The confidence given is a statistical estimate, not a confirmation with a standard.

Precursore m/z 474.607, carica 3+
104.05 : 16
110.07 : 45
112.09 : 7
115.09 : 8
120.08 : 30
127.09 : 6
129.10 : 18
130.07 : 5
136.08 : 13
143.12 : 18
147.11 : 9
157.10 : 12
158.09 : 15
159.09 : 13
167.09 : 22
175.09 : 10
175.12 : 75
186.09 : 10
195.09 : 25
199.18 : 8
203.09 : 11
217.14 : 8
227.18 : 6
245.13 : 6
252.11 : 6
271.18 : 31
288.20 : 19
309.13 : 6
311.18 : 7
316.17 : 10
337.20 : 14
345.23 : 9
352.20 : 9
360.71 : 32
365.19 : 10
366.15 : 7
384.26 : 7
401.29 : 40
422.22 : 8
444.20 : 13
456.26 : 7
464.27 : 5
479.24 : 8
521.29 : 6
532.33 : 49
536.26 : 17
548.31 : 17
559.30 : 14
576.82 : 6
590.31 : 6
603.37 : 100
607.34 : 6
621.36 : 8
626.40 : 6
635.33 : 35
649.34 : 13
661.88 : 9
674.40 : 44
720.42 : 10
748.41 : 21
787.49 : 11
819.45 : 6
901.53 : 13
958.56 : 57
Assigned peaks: 175.12: y1 +R, 288.20: y2 +L, 401.29: y3 +L, 532.33: y4 +M, 603.37: y5 +A, 674.40: y6 +A, 787.49: y7 +L, 901.53: y8 +N, 958.56: y9 +G, 548.31: y10^2 +H, 576.82: y11^2 +G, 661.88: y13^2 +GI, 157.10: b2 +VG, 464.27: b5 +IGH, 521.29: b6 +G, 635.33: b7 +N, 748.41: b8 +L, 819.45: b9 +A, 158.09: y1-17, 271.18: y2-17, 384.26: y3-17, 559.30: b12-17^2, 129.10: a2, 607.34: a7, 720.42: a8, 167.09: int. GH-28, 175.09: int. AM-28, 195.09: int. GH, 199.18: int. LL-28, 203.09: int. AM, 217.14: int. ML-28, 227.18: int. LL, 245.13: int. ML, 252.11: int. GHG, 309.13: int. HGN, 316.17: int. AML, 365.19: int. GIGH, 366.15: int. GHGN, 422.22: int. HGNL, 104.05: imm. M, 110.07: imm. H, 112.09: imm. R-17
Rank 1: VGIGHGNLAAMLLR, confident
Modified residues: none; Bonds covered: 13 of 13; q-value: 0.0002; Order not shown by the fragments: none

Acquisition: Experimental condition: organism: human gut metagenome; material: feces; clinical group: healthy. Enzymatic digestion was performed using trypsin. Measured on orbitrap (HCD).